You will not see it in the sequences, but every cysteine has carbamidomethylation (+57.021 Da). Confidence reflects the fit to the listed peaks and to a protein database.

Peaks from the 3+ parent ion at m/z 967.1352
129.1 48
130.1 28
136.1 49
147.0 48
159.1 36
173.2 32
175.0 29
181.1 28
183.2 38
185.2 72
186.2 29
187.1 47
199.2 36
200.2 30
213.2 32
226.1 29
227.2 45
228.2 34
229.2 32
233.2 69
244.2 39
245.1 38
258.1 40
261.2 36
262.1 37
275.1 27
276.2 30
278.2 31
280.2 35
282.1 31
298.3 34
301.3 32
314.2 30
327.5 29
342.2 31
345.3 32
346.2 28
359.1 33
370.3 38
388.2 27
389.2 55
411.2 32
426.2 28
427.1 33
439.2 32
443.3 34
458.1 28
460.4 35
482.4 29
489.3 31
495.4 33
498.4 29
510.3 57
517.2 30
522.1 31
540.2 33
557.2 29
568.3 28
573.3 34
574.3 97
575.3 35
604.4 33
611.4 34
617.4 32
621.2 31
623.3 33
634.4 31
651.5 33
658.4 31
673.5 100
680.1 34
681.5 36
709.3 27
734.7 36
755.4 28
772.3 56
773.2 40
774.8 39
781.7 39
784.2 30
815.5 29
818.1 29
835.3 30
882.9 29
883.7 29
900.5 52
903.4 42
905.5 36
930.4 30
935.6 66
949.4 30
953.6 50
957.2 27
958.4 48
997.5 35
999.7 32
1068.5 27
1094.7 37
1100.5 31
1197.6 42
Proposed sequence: SADNM(+15.99)YSYLALVQDDPTVQVVNNAQK
Match probability: 99%
Mods: oxidation on M5 | Elemental formula: C124H195N33O45S | Theoretical neutral mass: 2898.3706 Da | Bond coverage: 12 of 25 | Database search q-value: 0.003
Peaks accounted for:
- Imm-Y, 136.1
- y1+, 147.0
- b2+, 159.1
- y2+, 275.1
- b4+, 388.2
- y4+, 460.4
- y5-NH3+, 557.2
- y5+, 574.3
- y5+ isotope, 575.3
- y6+, 673.5
- y7-NH3+, 755.4
- y7+, 772.3
- y8+, 900.5
- y9+, 999.7
- y10+, 1100.5
- y11+, 1197.6

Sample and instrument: The biological material was derived from Salmonella phage SPN3US. Experimental condition: material: cells; medium: M9CA medium with glucose. Proteins were cut into peptides with trypsin. The spectra were recorded on Orbitrap Fusion Lumos. MS2 resolution: low (0.5 m/z tolerance).